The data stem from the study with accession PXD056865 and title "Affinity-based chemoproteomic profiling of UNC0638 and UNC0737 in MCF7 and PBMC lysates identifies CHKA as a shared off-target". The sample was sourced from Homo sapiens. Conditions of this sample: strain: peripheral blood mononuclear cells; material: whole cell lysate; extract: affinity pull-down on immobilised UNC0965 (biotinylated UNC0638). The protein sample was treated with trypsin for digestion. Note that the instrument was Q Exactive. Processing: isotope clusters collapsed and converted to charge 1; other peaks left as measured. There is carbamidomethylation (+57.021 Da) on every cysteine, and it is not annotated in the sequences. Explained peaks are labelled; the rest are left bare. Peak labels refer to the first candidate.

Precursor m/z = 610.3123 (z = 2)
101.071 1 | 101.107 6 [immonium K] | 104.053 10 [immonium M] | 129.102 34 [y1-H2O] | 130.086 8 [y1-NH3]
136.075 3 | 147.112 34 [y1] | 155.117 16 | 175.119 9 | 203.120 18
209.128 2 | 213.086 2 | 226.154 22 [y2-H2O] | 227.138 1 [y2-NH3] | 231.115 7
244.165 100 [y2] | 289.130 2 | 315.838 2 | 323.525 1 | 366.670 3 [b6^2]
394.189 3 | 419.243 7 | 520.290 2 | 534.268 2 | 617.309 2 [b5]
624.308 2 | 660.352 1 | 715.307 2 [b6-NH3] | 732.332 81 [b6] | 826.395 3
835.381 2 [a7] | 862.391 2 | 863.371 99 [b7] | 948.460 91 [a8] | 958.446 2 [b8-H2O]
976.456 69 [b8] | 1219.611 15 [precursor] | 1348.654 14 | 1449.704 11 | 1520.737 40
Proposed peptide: MTLRDDMIPK
Probability: 0.99
Next best: nothing close
PTMs: none | Chemical formula: C51H90N14O16S2 | Mass error: -0.0 ppm | Intensity explained: 80% | Source protein: Bactericidal permeability-increasing protein (BPI, P17213) | Measured neutral mass: 1218.610 Da | Residues whose order the peaks leave open: M1-D5